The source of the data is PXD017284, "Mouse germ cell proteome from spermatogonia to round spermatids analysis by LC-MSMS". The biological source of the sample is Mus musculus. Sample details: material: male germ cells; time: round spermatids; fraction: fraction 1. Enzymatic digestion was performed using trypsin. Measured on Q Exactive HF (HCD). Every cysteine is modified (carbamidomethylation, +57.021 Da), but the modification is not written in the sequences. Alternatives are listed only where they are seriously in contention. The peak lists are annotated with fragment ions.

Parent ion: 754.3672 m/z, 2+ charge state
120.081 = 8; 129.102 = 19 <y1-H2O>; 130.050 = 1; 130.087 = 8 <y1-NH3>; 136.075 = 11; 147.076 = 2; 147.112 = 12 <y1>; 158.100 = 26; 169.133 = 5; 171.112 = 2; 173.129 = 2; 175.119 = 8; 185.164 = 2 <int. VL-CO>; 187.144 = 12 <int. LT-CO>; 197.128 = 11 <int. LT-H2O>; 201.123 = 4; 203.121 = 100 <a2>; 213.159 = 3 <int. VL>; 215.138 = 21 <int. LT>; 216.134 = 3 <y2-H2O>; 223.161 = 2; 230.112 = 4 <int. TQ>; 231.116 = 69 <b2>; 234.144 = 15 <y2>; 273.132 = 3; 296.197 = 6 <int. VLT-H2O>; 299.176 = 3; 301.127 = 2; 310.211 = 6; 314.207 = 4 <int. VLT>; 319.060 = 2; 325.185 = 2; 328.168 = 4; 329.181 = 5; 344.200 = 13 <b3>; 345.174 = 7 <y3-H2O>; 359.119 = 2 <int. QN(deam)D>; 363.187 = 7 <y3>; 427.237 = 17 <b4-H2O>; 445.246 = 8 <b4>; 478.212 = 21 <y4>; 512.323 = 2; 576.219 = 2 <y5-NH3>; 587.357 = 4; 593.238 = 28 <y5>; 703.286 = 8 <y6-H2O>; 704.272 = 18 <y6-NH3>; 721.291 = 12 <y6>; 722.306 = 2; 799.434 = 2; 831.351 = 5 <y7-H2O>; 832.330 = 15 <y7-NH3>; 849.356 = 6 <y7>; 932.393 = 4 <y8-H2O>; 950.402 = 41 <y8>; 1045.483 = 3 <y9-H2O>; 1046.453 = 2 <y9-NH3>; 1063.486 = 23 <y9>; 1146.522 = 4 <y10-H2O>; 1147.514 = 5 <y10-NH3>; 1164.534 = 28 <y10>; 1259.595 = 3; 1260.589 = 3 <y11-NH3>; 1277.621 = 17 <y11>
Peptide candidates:
- MVLTLTQQN(deam)DESK: secure
PTMs: deamidation on N9; Error: -2.5 ppm; Intensity explained: 84%; Bonds covered: 11 of 12; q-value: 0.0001; Protein's organism: Mus musculus